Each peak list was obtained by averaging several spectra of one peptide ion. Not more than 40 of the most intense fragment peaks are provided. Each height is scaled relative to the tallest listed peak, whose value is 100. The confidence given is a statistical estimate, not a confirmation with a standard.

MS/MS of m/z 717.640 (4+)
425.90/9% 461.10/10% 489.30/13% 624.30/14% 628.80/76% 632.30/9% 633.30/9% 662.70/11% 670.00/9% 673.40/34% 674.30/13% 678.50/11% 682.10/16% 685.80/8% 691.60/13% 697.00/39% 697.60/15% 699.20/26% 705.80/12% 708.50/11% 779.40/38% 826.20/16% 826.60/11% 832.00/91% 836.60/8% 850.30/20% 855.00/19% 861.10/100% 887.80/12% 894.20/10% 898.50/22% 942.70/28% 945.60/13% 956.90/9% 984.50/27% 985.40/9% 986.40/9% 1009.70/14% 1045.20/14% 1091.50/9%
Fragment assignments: y23+++ 861.10, y16+++ 628.80, b20+++ 697.00, y6 779.40, b19+++ 673.40, y16++ 942.70, b10 984.50, y7 850.30, b19++ 1009.70, b20++ 1045.20, b13++ 662.70, y15++ 894.20, y5 632.30, y7++ 425.90, y19++ 1091.50, b10 M+1 985.40
Shortlist:
  SSISPSKPLSPELKPLLNEAFQDIEK	99%
Elemental formula: C129H211N31O42
Calculated monoisotopic mass: 2866.5328 Da
Backbone bonds with an ion: 8 of 25
Source protein: ATPase histone chaperone abo1 (abo1, O14114)
Protein positions: 533-558
Taxon: Schizosaccharomyces pombe
Residues whose order the peaks leave open: S1-I3, S4-K7, P8-S10, E12-L13, K14-E19, Q22-K26

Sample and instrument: The sample is from Schizosaccharomyces pombe. For these spectra the fragmentation method was CID. The fragment scans are low resolution (about ±0.5 m/z).